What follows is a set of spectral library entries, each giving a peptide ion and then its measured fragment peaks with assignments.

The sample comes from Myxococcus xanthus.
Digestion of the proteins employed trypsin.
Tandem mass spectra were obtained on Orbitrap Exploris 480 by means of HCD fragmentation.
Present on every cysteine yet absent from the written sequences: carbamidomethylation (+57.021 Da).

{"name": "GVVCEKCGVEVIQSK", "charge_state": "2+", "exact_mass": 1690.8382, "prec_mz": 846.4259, "peak_list": [[256.1656,377,"b3"],[260.1060,107,"internal-VC"],[273.1935,121],[290.0808,254,"internal-CE"],[317.1279,69,"internal-CGV"],[325.1864,71],[344.1931,415,"y3-H2O"],[345.1764,472,"y3-NH3"],[355.1602,89],[362.2032,904,"y3"],[388.2005,74,"a4"],[389.1471,133,"internal-VCE"],[416.1966,190,"b4"],[418.1743,223,"internal-CEK"],[445.2206,61,"internal-KCGV"],[446.1693,149,"internal-CGVE"],[454.2279,97],[475.2875,775,"y4"],[481.7094,64],[517.2441,171,"a5"],[545.2378,291,"b5"],[546.2513,72],[559.7520,402,"b10(2+)"],[574.3646,281],[609.2857,267,"b11(2+)"],[638.8329,72,"y11(2+)"],[658.3157,68],[665.8334,74,"b12(2+)"],[673.3322,262,"b6"],[703.4012,361,"y6"],[709.8432,62,"y12-H2O(2+)"],[710.3364,101,"y12-NH3(2+)"],[718.8469,944,"y12(2+)"],[734.2933,67],[759.3862,66],[768.3817,999,"y13(2+)"],[773.3671,67,"b14(2+)"],[773.8724,79,"b14(2+) M+1"],[786.4141,148],[800.9290,90],[802.4832,77],[828.9047,76],[829.4194,124],[833.3640,395,"b7"],[837.4206,315,"precursor-H2O(2+)"],[837.9199,427,"precursor-NH3(2+)"],[859.4877,512,"y8"],[863.3314,70],[890.3812,85,"b8"],[962.4086,159],[989.4559,327,"b9"],[1002.4807,95],[1019.5184,876,"y9"],[1061.4836,73],[1075.4850,107],[1118.4995,408,"b10"],[1147.6130,547,"y10"],[1217.5642,575,"b11"],[1276.6542,402,"y11"],[1330.6519,597,"b12"],[1419.6691,68,"y12-NH3"],[1436.6876,480,"y12"],[1458.7126,309,"b13"],[1535.7560,90,"y13"]]}
Match confidence: near certain

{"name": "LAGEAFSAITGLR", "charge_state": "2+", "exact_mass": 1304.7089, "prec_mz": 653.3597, "peak_list": [[258.1079,396,"internal-AGE"],[271.1446,66],[272.1714,85],[325.1870,69],[329.1456,149,"internal-AGEA"],[343.1992,173,"a4"],[345.2245,100,"y3"],[355.0697,88],[359.0290,124],[360.0274,78],[371.1940,177,"b4"],[397.2083,99],[400.2008,87],[423.2106,75],[442.2275,97,"b5"],[446.2724,256,"y4"],[502.7845,62],[559.3559,236,"y5"],[561.2946,83,"y11(2+)"],[628.2791,96],[630.4020,326,"y6"],[631.3945,73],[635.3118,82],[643.8486,93],[644.3552,107,"precursor-H2O(2+)"],[677.8066,130],[717.4251,780,"y7"],[774.4209,88],[864.4955,994,"y8"],[871.4318,118],[935.5305,999,"y9"],[939.4891,86],[1064.5670,94,"y10"],[1108.6095,81],[1121.5912,788,"y11"],[1192.6427,205,"y12"]]}
Match confidence: near certain

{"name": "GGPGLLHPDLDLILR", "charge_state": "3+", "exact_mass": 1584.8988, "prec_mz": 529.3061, "peak_list": [[251.1505,177,"internal-LH"],[259.6594,58],[268.1657,102,"internal-PGL"],[269.1248,29,"b4"],[271.1759,22,"y2-NH3"],[288.2047,56,"y2"],[297.1933,18],[310.1589,18],[326.1736,15,"internal-PDL"],[353.2527,20],[354.2163,50,"a5"],[364.2371,37,"internal-LLH"],[365.6990,114],[381.2525,43,"internal-PGLL"],[382.2085,22,"b5"],[393.2592,86],[401.2870,95,"y3"],[408.2407,16],[416.2005,15],[421.2547,115,"internal-GLLH"],[441.2027,37],[458.2420,16],[469.2761,16,"y8-NH3(2+)"],[477.7841,402,"y8(2+)"],[479.7560,75],[485.2932,37],[490.3133,79],[491.2925,999,"y13(3+)"],[491.7169,25],[492.0450,21],[500.3049,32],[511.2394,18],[512.2623,18],[514.3718,171,"y4"],[518.3082,192,"internal-PGLLH"],[519.3191,49],[537.3143,48,"y9-H2O(2+)"],[546.3123,174,"y9(2+)"],[602.8625,48,"y10(2+)"],[629.4042,141,"y5"],[632.3344,28],[645.3902,18],[659.4049,59,"y11(2+)"],[687.9089,551,"y12(2+)"],[703.3677,56],[718.4240,16],[727.4363,17,"y13-H2O(2+)"],[730.3918,22],[736.4318,138,"y13(2+)"],[742.4806,172,"y6"],[816.4285,67],[817.4439,16],[857.5101,127,"y7"],[858.5245,56],[861.4564,32],[945.4894,27],[954.5626,722,"y8"],[954.8080,33],[956.5876,60],[958.5116,23],[1072.5708,23],[1091.6404,50],[1336.5889,15],[1501.4735,16]]}
Match confidence: near certain

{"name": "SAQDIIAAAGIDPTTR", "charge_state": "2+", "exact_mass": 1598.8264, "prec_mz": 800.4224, "peak_list": [[279.0992,78],[284.1865,79],[288.2038,188],[296.6822,105],[299.1706,78],[369.1763,151],[380.7272,151],[398.2530,360],[402.1625,545,"b4"],[408.2271,89],[474.2670,883,"y4"],[487.2525,193,"a5"],[495.3041,76],[497.2447,141,"b5-H2O"],[515.2443,293,"b5"],[589.2927,197,"y5"],[628.3363,122,"b6"],[647.3121,158],[657.3186,84],[692.3510,98],[699.3557,77,"b7"],[702.3800,107,"y6"],[759.3997,696,"y7"],[760.4122,291],[770.4074,89,"b8"],[774.4040,91],[782.3844,102],[790.8925,102],[791.3956,121],[791.9145,150,"precursor-NH3(2+)"],[830.4391,532,"y8"],[841.4371,96,"b9"],[856.4619,84],[859.4348,141],[881.4471,99,"b10-NH3"],[882.1465,91],[887.4500,84],[888.4575,85],[900.4796,175],[901.4743,578,"y9"],[904.5225,76],[932.4910,317],[937.4786,110],[941.4902,85],[950.0170,76],[950.5213,123],[972.5114,999,"y10"],[986.5195,120],[1034.5229,111],[1043.0629,82],[1043.5553,125],[1045.5710,152],[1069.5463,117],[1074.0580,153],[1085.5918,765,"y11"],[1102.5806,438],[1108.0562,132],[1174.5828,98],[1198.6589,104,"y12"],[1215.6632,100],[1302.7096,103],[1313.7004,97,"y13"],[1354.6677,108],[1355.7123,82]]}
Match confidence: near certain

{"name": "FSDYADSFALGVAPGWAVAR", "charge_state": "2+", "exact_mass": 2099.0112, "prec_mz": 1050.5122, "peak_list": [[251.1037,42,"internal-DY-CO"],[279.0993,32,"internal-DY"],[306.1461,45,"internal-SFA"],[332.1235,56,"b3-H2O"],[345.2239,43,"y3"],[350.1337,215,"b3"],[366.1304,54,"internal-SDY"],[403.1635,38],[416.2592,77,"y4"],[421.1745,40,"internal-ADSF"],[437.1621,87],[485.2032,61,"a4"],[513.2006,43,"b4"],[539.2170,29],[552.1909,71],[556.2416,40,"a5"],[566.2268,51,"b5-H2O"],[584.2286,81,"b5"],[585.2394,34],[602.3410,37,"y5"],[681.2531,45,"b6-H2O"],[699.2534,79,"b6"],[756.4149,848,"y7"],[768.2897,45,"b7-H2O"],[770.3015,37],[786.2974,60,"b7"],[827.4517,799,"y8"],[839.3264,32],[857.3327,65],[913.4578,30],[915.3676,48,"b8-H2O"],[926.5219,206,"y9"],[933.3575,85,"b8"],[934.3746,29],[952.4117,30],[970.4219,40],[972.5156,35],[975.4962,40],[975.8205,32],[983.5427,999,"y10"],[986.3973,68,"b9-H2O"],[992.9629,36],[1004.4016,96,"b9"],[1028.4922,31],[1041.5200,71,"precursor-H2O(2+)"],[1042.0029,31,"precursor-NH3(2+)"],[1057.4724,63],[1096.6265,495,"y11"],[1099.5057,41],[1114.0176,49],[1114.5331,37],[1117.5076,50],[1167.6613,482,"y12"],[1169.6858,70],[1174.5138,31,"b11"],[1255.5941,34],[1273.5907,32,"b12"],[1314.7231,190,"y13"],[1339.7296,31],[1401.7643,160,"y14"],[1413.6951,33],[1516.7850,210,"y15"],[1587.8436,105,"y16"],[1588.8558,116,"y16 M+1"]]}
Match confidence: near certain